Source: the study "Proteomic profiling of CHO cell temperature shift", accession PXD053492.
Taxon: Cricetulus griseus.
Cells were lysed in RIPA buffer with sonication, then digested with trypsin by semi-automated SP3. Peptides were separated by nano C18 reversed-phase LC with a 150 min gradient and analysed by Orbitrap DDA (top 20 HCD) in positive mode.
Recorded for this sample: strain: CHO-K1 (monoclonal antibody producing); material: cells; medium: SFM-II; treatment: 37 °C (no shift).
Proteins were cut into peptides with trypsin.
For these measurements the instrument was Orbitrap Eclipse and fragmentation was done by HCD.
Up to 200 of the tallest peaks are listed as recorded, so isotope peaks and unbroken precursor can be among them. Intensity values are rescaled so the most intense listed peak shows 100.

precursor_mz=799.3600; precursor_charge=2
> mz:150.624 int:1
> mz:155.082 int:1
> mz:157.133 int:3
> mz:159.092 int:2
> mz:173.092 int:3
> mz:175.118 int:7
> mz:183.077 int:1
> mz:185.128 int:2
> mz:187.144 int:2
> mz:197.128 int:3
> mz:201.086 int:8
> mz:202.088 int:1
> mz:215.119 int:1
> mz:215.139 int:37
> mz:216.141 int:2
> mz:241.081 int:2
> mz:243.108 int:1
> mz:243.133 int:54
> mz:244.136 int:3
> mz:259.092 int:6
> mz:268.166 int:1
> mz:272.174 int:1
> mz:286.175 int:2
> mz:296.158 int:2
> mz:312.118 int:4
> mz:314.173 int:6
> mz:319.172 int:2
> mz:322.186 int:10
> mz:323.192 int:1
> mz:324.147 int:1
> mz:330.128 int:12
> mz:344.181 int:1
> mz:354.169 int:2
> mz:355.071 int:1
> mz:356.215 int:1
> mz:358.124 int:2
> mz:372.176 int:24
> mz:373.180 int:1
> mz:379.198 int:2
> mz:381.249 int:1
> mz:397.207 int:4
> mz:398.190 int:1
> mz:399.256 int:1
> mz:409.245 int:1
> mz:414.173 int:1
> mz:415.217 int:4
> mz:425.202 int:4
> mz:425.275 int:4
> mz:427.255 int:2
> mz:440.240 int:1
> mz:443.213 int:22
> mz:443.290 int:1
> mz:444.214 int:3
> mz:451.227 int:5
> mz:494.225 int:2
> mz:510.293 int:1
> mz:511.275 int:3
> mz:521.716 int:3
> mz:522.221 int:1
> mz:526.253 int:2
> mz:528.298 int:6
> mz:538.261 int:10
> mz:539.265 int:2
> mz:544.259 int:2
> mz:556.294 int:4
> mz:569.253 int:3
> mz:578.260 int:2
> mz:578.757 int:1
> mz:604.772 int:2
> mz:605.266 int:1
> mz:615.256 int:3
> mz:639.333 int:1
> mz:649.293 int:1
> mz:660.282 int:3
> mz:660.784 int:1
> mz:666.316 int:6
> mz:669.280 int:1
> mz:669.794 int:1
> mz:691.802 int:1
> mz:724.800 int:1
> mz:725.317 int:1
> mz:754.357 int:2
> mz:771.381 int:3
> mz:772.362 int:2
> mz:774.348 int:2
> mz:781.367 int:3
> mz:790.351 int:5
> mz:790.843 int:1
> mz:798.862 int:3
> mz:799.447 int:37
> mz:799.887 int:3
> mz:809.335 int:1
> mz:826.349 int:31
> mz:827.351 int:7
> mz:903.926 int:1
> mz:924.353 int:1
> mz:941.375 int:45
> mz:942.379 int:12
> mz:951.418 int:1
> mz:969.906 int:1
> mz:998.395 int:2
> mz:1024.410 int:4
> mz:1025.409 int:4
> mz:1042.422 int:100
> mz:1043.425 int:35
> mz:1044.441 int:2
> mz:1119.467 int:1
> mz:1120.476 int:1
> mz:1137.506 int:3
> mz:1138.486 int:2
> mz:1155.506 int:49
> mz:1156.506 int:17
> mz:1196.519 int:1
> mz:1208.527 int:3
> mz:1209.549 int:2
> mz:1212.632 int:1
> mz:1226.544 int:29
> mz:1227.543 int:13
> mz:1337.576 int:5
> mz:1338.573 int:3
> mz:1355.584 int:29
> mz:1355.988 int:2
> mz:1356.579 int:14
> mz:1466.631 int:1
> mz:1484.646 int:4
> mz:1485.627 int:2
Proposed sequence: LEEALTDC[+57.0215]QSEFR
Confidence: 0.99
Modified residues: carbamidomethylation on C8; Elemental formula: C66H104N18O26S; Monoisotopic mass: 1596.7090 Da; Cleavages seen: 11 of 12; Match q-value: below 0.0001; Species: Cricetulus griseus
Matched peaks:
mz,ion
157.133,internal-AL-CO
173.092,internal-EA-CO
175.118,y1
183.077,internal-EA-H2O
185.128,internal-AL
201.086,internal-EA
202.088,internal-EA iso1
215.139,a2
216.141,a2 iso1
241.081,internal-EE-H2O
243.133,b2
244.136,b2 iso1
259.092,internal-EE
268.166,internal-ALT-H2O
286.175,internal-ALT
296.158,internal-EAL-H2O
312.118,internal-EEA-H2O
314.173,internal-EAL
322.186,y2
323.192,y2 iso1
330.128,internal-EEA
344.181,a3
372.176,b3
373.180,b3 iso1
415.217,a4
425.202,b4-H2O
443.213,b4
444.214,b4 iso1
451.227,y3
521.716,y8 2+
522.221,y8 2+ iso1
528.298,a5
538.261,y4
539.265,y4 iso1
556.294,b5
569.253,y9-H2O 2+
578.260,y9 2+
578.757,y9 2+ iso1
604.772,y10-H2O 2+
639.333,b6-H2O
649.293,y5-NH3
666.316,y5
754.357,b7-H2O
790.351,p-H2O 2+
790.843,p-NH3 2+
826.349,y6
827.351,y6 iso1
924.353,y7-NH3
941.375,y7
942.379,y7 iso1
1024.410,y8-H2O
1025.409,y8-H2O iso1
1042.422,y8
1043.425,y8 iso1
1137.506,y9-H2O
1138.486,y9-NH3
1155.506,y9
1156.506,y9 iso1
1208.527,y10-H2O
1226.544,y10
1227.543,y10 iso1
1337.576,y11-H2O
1338.573,y11-H2O iso1
1355.584,y11
1356.579,y11 iso1
1466.631,y12-H2O